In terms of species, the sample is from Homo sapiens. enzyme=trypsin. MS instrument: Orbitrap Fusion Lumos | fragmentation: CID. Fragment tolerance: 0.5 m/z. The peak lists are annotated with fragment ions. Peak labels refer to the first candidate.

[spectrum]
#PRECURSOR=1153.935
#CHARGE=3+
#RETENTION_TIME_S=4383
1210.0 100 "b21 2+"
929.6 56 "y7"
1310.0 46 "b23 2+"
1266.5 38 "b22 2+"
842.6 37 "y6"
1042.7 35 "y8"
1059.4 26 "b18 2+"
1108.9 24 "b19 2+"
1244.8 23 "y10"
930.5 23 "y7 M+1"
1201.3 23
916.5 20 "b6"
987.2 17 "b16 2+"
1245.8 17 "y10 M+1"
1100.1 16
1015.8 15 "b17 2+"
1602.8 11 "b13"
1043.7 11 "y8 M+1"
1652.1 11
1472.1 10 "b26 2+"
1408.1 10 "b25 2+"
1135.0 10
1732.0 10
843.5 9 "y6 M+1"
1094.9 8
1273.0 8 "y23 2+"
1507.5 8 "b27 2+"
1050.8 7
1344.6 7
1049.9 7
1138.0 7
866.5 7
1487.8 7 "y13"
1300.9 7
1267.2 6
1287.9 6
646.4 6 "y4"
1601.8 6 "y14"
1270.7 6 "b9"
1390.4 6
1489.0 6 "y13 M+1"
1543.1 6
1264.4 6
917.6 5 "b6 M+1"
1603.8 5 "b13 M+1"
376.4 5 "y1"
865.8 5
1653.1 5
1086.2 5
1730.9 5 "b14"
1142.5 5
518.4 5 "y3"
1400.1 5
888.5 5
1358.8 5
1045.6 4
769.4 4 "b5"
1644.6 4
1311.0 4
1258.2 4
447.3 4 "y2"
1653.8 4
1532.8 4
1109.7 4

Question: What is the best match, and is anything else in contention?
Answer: [+229.1629]-ARPSQFPEQSSSAQQNGSVSDISPVQAAK[+229.1629] (near certain, 99%)

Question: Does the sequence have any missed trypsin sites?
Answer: There are none.